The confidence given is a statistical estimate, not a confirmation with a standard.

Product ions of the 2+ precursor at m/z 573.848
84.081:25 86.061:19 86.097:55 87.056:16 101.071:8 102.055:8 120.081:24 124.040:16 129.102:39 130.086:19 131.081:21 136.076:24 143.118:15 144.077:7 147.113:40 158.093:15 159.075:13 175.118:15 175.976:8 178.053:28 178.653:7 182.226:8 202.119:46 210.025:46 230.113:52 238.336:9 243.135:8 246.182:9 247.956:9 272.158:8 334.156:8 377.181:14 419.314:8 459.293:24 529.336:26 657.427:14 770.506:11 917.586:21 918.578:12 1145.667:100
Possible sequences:
  (+57.02)-TAFIKPSVVK [fair, 80%]
  other [speculative, 20%]
Neutral mass: 1145.681 Da
Peak annotations:
84.081 25 immonium K-NH3
86.061 19 n/a
86.097 55 immonium L/I
87.056 16 n/a
101.071 8 n/a
102.055 8 n/a
120.081 24 immonium F
124.040 16 n/a
129.102 39 y1-H2O+
130.086 19 y1-NH3+
131.081 21 a1+
136.076 24 n/a
143.118 15 n/a
144.077 7 n/a
147.113 40 y1+
158.093 15 n/a
159.075 13 b1+
175.118 15 n/a
175.976 8 n/a
178.053 28 n/a
178.653 7 n/a
182.226 8 n/a
202.119 46 a2+
210.025 46 n/a
230.113 52 b2+
238.336 9 n/a
243.135 8 n/a
246.182 9 y2+
247.956 9 n/a
272.158 8 n/a
334.156 8 n/a
377.181 14 b3+
419.314 8 n/a
459.293 24 y8++
529.336 26 y5+
657.427 14 y6+
770.506 11 y7+
917.586 21 y8+
918.578 12 n/a
1145.667 100 n/a

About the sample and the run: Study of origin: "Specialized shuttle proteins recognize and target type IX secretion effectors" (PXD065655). The sample material stems from Flavobacterium johnsoniae. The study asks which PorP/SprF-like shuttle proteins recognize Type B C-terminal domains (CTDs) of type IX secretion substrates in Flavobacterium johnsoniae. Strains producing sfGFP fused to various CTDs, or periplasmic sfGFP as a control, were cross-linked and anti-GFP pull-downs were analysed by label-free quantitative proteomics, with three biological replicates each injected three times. Digestion: trypsin. Instrument for these spectra: Q Exactive Plus. Fragments with a clear isotope pattern were recalculated as singly charged ions.